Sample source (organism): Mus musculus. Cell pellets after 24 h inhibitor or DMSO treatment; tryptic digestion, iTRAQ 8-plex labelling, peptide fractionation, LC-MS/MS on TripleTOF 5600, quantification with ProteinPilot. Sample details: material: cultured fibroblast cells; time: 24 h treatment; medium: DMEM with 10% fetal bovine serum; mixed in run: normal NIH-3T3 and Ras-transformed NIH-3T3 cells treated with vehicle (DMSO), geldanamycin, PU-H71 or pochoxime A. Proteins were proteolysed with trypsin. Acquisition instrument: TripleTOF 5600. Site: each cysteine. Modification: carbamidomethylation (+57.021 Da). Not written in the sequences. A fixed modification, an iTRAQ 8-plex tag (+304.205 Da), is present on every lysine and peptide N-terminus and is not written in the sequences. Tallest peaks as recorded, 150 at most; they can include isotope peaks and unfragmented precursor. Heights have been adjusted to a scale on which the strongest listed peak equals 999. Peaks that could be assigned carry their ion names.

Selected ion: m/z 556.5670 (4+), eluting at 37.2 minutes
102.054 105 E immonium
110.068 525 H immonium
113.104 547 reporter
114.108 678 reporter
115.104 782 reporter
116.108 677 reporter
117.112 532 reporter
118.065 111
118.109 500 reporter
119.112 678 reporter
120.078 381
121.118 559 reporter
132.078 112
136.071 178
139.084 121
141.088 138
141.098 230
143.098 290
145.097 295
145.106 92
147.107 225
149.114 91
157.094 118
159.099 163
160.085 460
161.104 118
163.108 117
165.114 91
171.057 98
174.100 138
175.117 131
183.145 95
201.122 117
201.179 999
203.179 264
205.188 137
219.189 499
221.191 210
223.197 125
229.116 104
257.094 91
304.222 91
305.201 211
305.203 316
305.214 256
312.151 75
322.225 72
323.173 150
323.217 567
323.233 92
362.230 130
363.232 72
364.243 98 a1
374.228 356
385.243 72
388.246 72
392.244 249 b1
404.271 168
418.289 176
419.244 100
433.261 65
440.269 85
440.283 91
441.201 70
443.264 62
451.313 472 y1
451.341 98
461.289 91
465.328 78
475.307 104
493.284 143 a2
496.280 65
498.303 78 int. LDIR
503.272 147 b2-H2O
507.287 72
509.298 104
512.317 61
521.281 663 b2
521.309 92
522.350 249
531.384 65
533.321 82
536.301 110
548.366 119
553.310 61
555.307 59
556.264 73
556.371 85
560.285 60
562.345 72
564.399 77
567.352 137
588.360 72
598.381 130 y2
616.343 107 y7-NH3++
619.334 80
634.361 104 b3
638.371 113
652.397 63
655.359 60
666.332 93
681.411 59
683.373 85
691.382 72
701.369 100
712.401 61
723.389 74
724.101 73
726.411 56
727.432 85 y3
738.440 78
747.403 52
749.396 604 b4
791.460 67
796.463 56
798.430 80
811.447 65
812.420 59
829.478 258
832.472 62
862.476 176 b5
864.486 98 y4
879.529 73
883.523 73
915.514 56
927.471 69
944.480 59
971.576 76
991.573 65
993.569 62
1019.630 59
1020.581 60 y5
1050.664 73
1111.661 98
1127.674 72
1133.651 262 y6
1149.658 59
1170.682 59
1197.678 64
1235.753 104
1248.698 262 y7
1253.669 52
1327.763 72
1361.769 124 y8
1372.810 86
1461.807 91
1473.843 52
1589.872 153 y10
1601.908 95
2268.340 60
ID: SEIDLLDIRHEFK (high)
PTMs: only the fixed ones
Molecular formula: C86[13C]14H163N25[15N]2O29
Backbone bonds with an ion: 12 of 12
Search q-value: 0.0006
Protein match: Annexin A3 (Anxa3, O35639)
Taxon: Mus musculus
Order taken from the database: none